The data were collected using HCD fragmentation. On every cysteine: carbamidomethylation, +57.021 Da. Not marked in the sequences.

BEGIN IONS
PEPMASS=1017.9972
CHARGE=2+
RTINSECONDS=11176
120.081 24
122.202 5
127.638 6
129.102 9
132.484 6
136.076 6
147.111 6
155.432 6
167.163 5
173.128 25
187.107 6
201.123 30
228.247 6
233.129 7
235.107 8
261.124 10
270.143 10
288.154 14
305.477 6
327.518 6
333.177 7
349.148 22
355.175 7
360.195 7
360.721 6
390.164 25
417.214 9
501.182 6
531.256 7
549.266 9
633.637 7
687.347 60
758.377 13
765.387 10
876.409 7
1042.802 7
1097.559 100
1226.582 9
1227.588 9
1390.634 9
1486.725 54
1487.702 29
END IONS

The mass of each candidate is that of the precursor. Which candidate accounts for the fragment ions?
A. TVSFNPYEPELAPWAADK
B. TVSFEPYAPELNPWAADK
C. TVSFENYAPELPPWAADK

Pick A, TVSFNPYEPELAPWAADK. Number of matched b and y ions: 10 for A, 5 for B and 5 for C.

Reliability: 0.99
Ion assignments:
y10	1097.559
y6	687.347
y13	1486.725
b2	201.123
internal PYE	390.164
a2	173.128
Imm-F	120.081
internal SFN	349.148
b3	288.154
y7	758.377
internal PY	261.124
b3-H2O	270.143
y1-H2O	129.102
b4-H2O	417.214
y11 M+1	1227.588
b5	549.266
y11	1226.582
internal SF	235.107
internal APW	355.175
y3	333.177
b5-H2O	531.256
internal PY-CO	233.129
Imm-Y	136.076
internal VS	187.107
y1	147.111